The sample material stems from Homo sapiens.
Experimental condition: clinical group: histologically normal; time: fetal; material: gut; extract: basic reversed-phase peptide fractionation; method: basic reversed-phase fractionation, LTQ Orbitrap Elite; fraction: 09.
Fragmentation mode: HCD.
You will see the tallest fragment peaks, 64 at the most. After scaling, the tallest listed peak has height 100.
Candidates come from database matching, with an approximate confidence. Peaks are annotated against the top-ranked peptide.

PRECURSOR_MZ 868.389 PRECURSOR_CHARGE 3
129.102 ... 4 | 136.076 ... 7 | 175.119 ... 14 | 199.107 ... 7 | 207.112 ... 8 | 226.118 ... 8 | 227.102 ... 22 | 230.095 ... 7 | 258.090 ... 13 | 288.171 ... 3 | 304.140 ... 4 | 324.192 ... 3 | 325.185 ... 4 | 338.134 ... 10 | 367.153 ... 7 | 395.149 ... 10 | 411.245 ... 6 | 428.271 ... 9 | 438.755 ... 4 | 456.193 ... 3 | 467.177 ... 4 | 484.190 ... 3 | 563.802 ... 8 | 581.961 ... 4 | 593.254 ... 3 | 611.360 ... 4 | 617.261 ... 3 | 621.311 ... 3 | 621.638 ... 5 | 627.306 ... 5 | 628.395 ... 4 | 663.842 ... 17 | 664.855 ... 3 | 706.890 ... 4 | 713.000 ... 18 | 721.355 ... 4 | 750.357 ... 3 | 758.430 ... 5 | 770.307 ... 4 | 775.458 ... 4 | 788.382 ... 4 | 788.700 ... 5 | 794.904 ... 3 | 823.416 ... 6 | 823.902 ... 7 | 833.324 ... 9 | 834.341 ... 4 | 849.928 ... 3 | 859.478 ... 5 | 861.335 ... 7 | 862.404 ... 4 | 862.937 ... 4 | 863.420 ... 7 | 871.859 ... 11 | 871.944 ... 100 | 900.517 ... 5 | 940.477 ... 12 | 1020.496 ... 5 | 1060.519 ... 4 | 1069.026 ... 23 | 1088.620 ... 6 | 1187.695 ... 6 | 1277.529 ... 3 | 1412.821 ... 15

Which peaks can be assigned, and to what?
y1 +R at 175.119, y3 +PR at 428.271, y5 +TV at 628.395, y6 +F at 775.458, y7++ +T at 438.755, y9++ +SY at 563.802, y11++ +AE at 663.842, y12++ +D at 721.355, b3 +(-17.03)-QEP at 338.134, b4 +E at 467.177, y3-NH3 at 411.245, y5-NH3 at 611.360, y6-NH3 at 758.430, y7-NH3 at 859.478, y15-NH3++ at 863.420, internal EP-CO at 199.107, internal EP at 227.102, internal PC(+57.02)-CO at 230.095, internal PC(+57.02) at 258.090, internal PC(+57.02)H at 395.149, internal PGFDAE at 617.261, Imm-Y at 136.076

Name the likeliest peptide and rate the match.
(-17.03)-QEPEPC(+57.02)HPGFDAESYTFTVPRR
Est. probability: 0.99

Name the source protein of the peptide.
Cadherin-1 (CDH1, P12830), residues 23 to 44.

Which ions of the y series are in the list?
y1, y3, y5, y6, y7, y9, y11 and y12.